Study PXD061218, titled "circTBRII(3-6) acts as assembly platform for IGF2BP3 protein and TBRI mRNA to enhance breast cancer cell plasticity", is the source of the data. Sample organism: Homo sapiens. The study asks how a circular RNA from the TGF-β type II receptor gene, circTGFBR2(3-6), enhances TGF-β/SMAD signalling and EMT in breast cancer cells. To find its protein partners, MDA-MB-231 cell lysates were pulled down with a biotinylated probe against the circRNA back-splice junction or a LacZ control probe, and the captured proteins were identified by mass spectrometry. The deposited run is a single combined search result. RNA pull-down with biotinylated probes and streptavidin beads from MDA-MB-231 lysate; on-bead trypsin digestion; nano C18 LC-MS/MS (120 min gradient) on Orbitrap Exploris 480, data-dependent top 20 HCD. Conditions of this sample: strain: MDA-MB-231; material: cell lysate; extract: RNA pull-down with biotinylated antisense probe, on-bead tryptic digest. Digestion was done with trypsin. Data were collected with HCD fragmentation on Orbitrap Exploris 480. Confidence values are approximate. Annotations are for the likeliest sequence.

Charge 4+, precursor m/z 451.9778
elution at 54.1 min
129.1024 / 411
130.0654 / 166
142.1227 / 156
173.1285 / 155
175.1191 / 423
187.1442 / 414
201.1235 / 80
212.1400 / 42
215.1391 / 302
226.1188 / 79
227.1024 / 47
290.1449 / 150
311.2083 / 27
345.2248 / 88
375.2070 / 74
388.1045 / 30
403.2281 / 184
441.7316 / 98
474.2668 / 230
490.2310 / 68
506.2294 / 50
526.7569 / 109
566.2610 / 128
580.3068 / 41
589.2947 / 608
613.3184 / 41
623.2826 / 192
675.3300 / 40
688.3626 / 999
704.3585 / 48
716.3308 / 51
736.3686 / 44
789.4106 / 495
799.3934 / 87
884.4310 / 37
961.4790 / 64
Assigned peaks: y1+ (175.1191), b2-CH4SO+ (212.1400), y2+ (290.1449), b3-CH4SO+ (311.2083), b3+ (375.2070), y3+ (403.2281), b4+ (490.2310), b9-NH3++ (526.7569), y4+ (566.2610), internal PEKPQ (580.3068), y5+ (623.2826), b6+ (716.3308), y6+ (736.3686), y8+ (961.4790)
Ranking: {"KM[Oxidation]VDPEKPQLGM[Dioxidation]IDR": "90%"}
Molecular formula: C75H129N21O26S2; Monoisotopic mass: 1803.8859 Da; Precursor error: -2.1 ppm; Bond coverage: 10 of 14; Source protein: Poly [ADP-ribose] polymerase 1 (PARP1, P09874); Protein's organism: Homo sapiens; Order taken from the database: K1-V3, P5-E6, P8-Q9